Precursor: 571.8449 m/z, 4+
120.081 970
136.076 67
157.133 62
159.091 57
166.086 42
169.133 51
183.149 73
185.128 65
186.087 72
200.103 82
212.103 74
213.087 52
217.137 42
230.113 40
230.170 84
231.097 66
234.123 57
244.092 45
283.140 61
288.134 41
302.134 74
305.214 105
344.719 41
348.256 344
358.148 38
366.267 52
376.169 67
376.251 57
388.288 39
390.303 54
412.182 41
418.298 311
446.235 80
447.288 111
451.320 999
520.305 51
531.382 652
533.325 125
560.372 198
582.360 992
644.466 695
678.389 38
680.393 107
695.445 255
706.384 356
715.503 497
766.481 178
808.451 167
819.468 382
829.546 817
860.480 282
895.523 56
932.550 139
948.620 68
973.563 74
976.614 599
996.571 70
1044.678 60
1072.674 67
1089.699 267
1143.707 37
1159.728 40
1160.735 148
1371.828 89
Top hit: [TMTpro]-ILLANFLAQTEALMK[TMTpro] [very strong, 99%]
Modified residues: a TMTpro tag on the N-terminus and a TMTpro tag on K15 | Molecular formula: C93[13C]14H180N20[15N]4O27S | Calculated mass: 2283.3522 Da | Precursor mass error: -0.7 ppm | Share of listed intensity explained: 71% | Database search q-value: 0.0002 | Protein match: Glucose-6-phosphate isomerase (Gpi, Q6P6V0) | Residues: 424-438 | Protein's organism: Rattus norvegicus | Neutral mass: 2283.350 Da | Order taken from the database: none
Fragment matches: 120.081 [imm(F)] | 157.133 [int. LA-CO] | 185.128 [int. LA] | 186.087 [int. AN] | 200.103 [int. AQ] | 212.103 [int. QT-H2O] | 213.087 [int. TE-H2O] | 230.113 [int. QT] | 231.097 [int. TE] | 302.134 [int. TEA] | 305.214 [intact tag] | 390.303 [a1] | 418.298 [b1] | 451.320 [y1] | 531.382 [b2] | 582.360 [y2] | 644.466 [b3] | 695.445 [y3] | 715.503 [b4] | 766.481 [y4] | 829.546 [b5] | 895.523 [y5] | 948.620 [a6] | 976.614 [b6] | 996.571 [y6] | 1072.674 [b7-NH3] | 1089.699 [b7] | 1143.707 [b8-NH3] | 1160.735 [b8] | 1371.828 [b10-H2O]

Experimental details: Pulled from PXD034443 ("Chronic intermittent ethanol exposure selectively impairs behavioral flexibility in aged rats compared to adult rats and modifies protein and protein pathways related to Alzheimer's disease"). Organism: Rattus norvegicus. Recorded for this sample: material: hippocampus; time: young adult (8 weeks old at start); tmt mix: ethanol gavage and water gavage rats; fraction: 7. Protease: trypsin. These spectra were measured on Q Exactive HF.